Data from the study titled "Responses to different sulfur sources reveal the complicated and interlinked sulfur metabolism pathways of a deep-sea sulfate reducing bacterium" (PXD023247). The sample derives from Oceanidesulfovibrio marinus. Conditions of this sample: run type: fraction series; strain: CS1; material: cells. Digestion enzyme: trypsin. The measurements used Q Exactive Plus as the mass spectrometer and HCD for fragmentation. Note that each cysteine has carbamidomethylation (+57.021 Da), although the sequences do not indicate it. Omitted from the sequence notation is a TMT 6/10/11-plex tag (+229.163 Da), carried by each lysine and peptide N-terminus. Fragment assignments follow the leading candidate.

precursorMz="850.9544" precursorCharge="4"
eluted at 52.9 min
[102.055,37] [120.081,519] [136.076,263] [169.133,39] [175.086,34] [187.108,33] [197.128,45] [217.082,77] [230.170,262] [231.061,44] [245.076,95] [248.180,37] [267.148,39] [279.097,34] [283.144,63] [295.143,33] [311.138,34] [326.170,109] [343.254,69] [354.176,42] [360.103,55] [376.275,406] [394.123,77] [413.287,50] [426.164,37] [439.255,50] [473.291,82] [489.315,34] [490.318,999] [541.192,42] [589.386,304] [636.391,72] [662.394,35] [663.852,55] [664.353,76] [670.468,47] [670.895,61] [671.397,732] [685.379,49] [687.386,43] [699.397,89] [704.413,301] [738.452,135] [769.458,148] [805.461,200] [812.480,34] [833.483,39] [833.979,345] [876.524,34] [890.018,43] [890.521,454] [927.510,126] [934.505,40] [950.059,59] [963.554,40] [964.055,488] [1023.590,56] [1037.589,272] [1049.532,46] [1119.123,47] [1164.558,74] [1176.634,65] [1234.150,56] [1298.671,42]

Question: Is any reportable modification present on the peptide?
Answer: Negative.

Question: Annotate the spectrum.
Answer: 376.275 -> y1+ +K, 490.318 -> y2+ +N, 589.386 -> y3+ +V, 704.413 -> y4+ +D, 805.461 -> y5+ +T, 934.505 -> y6+ +E, 1049.532 -> y7+ +D, 1164.558 -> y8+ +D, 343.254 -> b1+ +L, 699.397 -> b6+, 812.480 -> b7+ +L, 927.510 -> b8+ +D, 671.397 -> b10++ +GK, 769.458 -> b12++ +PV, 833.979 -> b13++ +E, 890.521 -> b14++ +L, 964.055 -> b15++ +F, 1037.589 -> b16++ +F, 1119.123 -> b17++ +Y, 1176.634 -> b18++ +D, 1234.150 -> b19++ +D, 1298.671 -> b20++ +E, 473.291 -> y2-NH3+, 687.386 -> y4-NH3+, 662.394 -> b10-H2O++, 169.133 -> int(PV-CO), 197.128 -> int(PV), 217.082 -> int(TD), 231.061 -> int(DD), 245.076 -> int(DE), 267.148 -> int(FF-CO), 279.097 -> int(YD), 283.144 -> int(FY-CO), 295.143 -> int(FF), 311.138 -> int(FY), 326.170 -> int(PVE), 360.103 -> int(DDE), 394.123 -> int(YDD), 426.164 -> int(FYD), 439.255 -> int(PVEL), 541.192 -> int(FYDD), 102.055 -> Imm-E, 120.081 -> Imm-F, 136.076 -> Imm-Y, 230.170 -> tag ion

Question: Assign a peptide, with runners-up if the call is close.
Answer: LNAGGGLDGKPVELFFYDDETDVNK (prob. 99%)

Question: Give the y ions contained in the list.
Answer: y1, y2, y3, y4, y5, y6, y7 and y8.

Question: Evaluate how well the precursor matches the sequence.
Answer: The m/z calculates to 850.9524, so the error is +2.3 ppm.